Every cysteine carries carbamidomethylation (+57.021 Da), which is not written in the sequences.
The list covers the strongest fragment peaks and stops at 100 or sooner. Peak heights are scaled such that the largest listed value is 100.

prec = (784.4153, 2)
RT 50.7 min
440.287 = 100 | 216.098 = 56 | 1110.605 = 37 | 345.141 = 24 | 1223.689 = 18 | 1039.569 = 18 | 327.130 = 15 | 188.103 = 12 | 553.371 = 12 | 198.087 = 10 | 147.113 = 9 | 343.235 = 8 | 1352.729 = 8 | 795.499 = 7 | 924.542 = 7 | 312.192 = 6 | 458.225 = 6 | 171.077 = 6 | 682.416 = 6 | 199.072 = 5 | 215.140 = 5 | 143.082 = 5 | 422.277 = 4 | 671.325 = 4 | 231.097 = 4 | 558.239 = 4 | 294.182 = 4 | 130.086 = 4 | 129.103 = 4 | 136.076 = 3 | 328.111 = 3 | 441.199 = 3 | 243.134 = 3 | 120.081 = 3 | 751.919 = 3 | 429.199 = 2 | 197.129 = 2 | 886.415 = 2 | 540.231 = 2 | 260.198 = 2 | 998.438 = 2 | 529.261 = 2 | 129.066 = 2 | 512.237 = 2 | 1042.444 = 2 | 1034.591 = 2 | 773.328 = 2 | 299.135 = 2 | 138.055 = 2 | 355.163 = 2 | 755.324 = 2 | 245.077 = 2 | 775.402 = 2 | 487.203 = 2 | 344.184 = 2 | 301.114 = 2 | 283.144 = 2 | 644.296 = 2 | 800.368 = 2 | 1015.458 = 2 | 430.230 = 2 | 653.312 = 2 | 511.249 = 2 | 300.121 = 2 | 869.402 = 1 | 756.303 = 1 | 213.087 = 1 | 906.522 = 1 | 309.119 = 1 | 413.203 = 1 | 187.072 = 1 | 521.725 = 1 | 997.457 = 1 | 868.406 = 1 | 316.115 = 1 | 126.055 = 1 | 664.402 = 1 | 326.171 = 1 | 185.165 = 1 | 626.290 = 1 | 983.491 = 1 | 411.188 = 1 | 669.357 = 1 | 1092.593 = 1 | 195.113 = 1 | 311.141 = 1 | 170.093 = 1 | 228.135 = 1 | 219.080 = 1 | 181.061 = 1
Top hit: NTEIADELELPPVK, almost certain, 99%
Mods: none | Bonds covered: 11 of 13 | Precursor neutral mass: 1566.816 Da | Order taken from the database: N1-T2, P12-V13
Matched peaks: y1 +K (147.113) | y3 +PV (343.235) | y4 +P (440.287) | y5 +L (553.371) | y6 +E (682.416) | y7 +L (795.499) | y8 +E (924.542) | y9 +D (1039.569) | y10 +A (1110.605) | y11 +I (1223.689) | y12 +E (1352.729) | b2 +NT (216.098) | b3 +E (345.141) | b4 +I (458.225) | b5 +A (529.261) | b7 +DE (773.328) | b8 +L (886.415) | b9 +E (1015.458) | y1-H2O (129.103) | y1-NH3 (130.086) | y4-H2O (422.277) | y6-H2O (664.402) | y8-H2O (906.522) | y10-H2O (1092.593) | b2-H2O (198.087) | b2-NH3 (199.072) | b3-H2O (327.130) | b3-NH3 (328.111) | b4-NH3 (441.199) | b5-H2O (511.249) | b5-NH3 (512.237) | b7-H2O (755.324) | b7-NH3 (756.303) | b8-H2O (868.406) | b9-H2O (997.457) | b9-NH3 (998.438) | a2 (188.103) | a4 (430.230) | AD internal (187.072) | PP internal (195.113) | PV internal (197.129) | TE-H2O internal (213.087) | EI-CO internal (215.140) | TE internal (231.097) | EI internal (243.134) | DE internal (245.077) | PPV internal (294.182) | ADE internal (316.115) | TEI-H2O internal (326.171) | TEI internal (344.184) | EIAD internal (429.199) | DELE internal (487.203)

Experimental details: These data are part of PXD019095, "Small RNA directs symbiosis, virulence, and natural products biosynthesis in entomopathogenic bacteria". The sample comes from Photorhabdus laumondii. The protein sample was treated with trypsin for digestion. These spectra were measured on Q Exactive.